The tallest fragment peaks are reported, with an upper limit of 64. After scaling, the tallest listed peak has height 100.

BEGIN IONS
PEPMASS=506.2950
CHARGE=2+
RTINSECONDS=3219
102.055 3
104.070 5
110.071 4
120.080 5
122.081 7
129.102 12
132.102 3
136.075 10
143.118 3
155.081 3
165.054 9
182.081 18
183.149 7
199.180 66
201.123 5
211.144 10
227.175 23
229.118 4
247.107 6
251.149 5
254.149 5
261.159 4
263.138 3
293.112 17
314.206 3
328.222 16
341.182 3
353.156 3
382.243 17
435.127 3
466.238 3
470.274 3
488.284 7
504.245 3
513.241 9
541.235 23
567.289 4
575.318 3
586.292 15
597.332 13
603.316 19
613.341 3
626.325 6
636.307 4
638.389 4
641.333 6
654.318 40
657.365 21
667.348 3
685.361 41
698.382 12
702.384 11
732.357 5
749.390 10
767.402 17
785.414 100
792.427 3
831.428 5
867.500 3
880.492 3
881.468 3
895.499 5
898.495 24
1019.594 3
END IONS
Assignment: LLSTSQHLL - firm
Modified residues: none; Backbone bonds with an ion: 7 of 8; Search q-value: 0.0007; Neutral mass: 1010.575 Da
Ion assignments: 132.102 -> y1, 382.243 -> y3, 597.332 -> y5, 698.382 -> y6, 785.414 -> y7, 898.495 -> y8, 227.175 -> b2, 314.206 -> b3, 767.402 -> b7, 880.492 -> b8, 341.182 -> y6-NH3^2, 881.468 -> y8-NH3, 749.390 -> b7-H2O, 199.180 -> a2, 201.123 -> int. LS, 251.149 -> int. HL, 353.156 -> int. SQH, 466.238 -> int. SQHL, 110.071 -> imm. H

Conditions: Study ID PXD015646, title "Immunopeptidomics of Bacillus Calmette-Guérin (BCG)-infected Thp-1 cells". Sample conditions: organism: Homo sapiens infected with Mycobacterium bovis BCG; strain: THP-1; material: macrophage-like cells (PMA-differentiated); treatment: infection with BCG-GFP; extract: HLA class I-bound peptides (W6/32 immunoprecipitation); fraction: pooled odd HPLC fractions. There was no protease digestion in this experiment. Instrument of acquisition: Orbitrap Fusion Lumos.